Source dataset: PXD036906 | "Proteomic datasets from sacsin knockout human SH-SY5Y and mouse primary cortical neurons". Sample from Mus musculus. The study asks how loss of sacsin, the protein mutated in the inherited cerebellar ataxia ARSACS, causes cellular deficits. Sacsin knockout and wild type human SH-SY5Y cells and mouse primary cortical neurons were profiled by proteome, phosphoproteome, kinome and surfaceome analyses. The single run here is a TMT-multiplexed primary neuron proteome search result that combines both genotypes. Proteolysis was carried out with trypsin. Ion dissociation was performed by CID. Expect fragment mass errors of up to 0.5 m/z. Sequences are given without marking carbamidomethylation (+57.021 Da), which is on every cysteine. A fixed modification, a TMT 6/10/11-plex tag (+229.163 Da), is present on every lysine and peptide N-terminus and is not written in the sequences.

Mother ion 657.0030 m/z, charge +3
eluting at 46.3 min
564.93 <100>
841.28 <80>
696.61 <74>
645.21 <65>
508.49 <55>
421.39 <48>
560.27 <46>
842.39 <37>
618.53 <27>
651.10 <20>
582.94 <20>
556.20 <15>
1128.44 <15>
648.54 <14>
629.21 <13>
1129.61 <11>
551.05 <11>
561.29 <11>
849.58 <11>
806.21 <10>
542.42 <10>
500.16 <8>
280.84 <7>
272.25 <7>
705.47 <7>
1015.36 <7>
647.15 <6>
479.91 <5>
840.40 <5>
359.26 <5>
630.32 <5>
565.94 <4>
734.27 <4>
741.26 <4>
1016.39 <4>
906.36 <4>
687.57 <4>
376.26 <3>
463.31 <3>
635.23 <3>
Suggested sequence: GDQVSQNGLPAEQGSPR [0.90]
Mods: only the fixed ones
Chemical formula: C78[13C]4H134N25[15N]O30
Calculated monoisotopic mass: 1967.9864 Da
Precursor mass error: +0.4 ppm
Intensity explained: 62%
Backbone bonds with an ion: 6 of 16
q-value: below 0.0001
Organism: Mus musculus
Residues whose order the peaks leave open: G1-V4, S5-G8, P10-A11, E12-G14, P16-R17
Assignments:
272.25: y2
359.26: y3
421.39: y8(2+)
508.49: b8(2+)
556.20: b9-H2O(2+) or b9-NH3(2+)
564.93: b9(2+)
618.53: y12-H2O(2+) or y12-NH3(2+)
629.21: b4
630.32: b4 iso1
648.54: b11(2+)
651.10: precursor-H2O(3+)
806.21: b14(2+)
840.40: b15-H2O(2+)
841.28: y8
842.39: y8 iso1
849.58: b15(2+)
1015.36: b8
1016.39: b8 iso1
1128.44: b9
1129.61: b9 iso1